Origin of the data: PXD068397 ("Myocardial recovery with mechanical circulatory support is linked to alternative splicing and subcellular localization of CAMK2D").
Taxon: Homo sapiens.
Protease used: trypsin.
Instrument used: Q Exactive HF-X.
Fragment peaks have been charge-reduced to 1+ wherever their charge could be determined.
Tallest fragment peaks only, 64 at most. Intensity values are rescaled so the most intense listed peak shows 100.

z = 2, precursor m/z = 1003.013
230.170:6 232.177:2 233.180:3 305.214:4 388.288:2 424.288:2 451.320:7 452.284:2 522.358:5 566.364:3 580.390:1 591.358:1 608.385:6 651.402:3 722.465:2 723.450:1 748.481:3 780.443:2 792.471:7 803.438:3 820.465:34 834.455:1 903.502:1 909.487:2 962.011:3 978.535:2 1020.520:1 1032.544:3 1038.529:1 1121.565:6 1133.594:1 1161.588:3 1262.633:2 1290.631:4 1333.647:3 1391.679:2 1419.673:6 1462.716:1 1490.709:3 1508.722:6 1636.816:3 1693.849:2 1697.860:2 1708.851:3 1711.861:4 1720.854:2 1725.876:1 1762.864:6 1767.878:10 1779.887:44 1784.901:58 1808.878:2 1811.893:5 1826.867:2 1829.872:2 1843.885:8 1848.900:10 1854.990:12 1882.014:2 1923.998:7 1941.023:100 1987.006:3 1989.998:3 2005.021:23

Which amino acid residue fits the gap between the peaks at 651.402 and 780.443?
The step is 129.041; glutamate (E) has residue mass 129.043 and matches it.

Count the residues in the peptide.
11 residues long.

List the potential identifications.
[TMTpro]-FRPDM[Oxidation]EEEEAK[TMTpro]
Conf.: 99%

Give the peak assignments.
820.465 = b4 | 2005.021 = prec | 451.320 = y1 | 792.471 = a4 | 1121.565 = y7-CH4SO | 1419.673 = b9-CH4SO | 608.385 = b2 | 522.358 = y2 | 305.214 = intact tag | 1290.631 = b8-CH4SO | 1161.588 = b7-CH4SO | 803.438 = b4-NH3 | 1490.709 = b10-CH4SO | 1333.647 = y9-CH4SO | 1032.544 = b6-CH4SO | 651.402 = y3 | 424.288 = a1 | 780.443 = y4 | 452.284 = b1 | 909.487 = y5 | 580.390 = a2 | 591.358 = b2-NH3 | 1020.520 = y6-H2O | 1038.529 = y6 | 903.502 = b5-CH4SO

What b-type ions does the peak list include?
b1, b2 and b4.

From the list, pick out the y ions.
y1, y2, y3, y4, y5 and y6.